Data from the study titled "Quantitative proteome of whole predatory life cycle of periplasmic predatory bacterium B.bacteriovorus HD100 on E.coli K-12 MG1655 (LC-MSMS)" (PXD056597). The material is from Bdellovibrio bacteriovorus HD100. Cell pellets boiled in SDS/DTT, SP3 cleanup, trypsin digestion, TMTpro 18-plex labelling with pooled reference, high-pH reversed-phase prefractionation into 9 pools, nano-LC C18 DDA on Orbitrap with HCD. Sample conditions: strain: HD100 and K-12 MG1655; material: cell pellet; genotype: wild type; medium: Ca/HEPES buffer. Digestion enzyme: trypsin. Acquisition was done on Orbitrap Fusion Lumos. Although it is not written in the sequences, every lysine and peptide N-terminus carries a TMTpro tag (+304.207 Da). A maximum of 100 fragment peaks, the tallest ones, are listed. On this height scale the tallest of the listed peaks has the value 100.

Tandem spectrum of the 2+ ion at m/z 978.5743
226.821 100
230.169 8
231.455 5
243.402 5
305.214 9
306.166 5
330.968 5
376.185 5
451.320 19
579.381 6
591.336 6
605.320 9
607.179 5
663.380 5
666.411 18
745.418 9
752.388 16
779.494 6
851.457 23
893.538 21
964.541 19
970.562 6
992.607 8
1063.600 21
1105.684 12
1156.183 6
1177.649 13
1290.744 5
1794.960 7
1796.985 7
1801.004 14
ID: GNEFVLVNLSQK 99%
Modified residues: only the fixed ones
Chemical formula: C76[13C]14H148N18[15N]4O25
Monoisotopic mass: 1955.1337 Da
Error: +0.2 ppm
Backbone bonds with an ion: 9 of 11
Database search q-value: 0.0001
Taxon: Bdellovibrio bacteriovorus
Observed mass: 1955.134 Da
Residues whose order the peaks leave open: G1-E3
Peak labels: y1 (451.32), y2 (579.38), y3 (666.41), y4 (779.49), y5 (893.54), y6 (992.61), y7 (1105.68), b3 (605.32), b4 (752.39), b5 (851.46), b6 (964.54), b7 (1063.60), b8 (1177.65), b9 (1290.74), internal EFV (376.19), intact tag (305.21)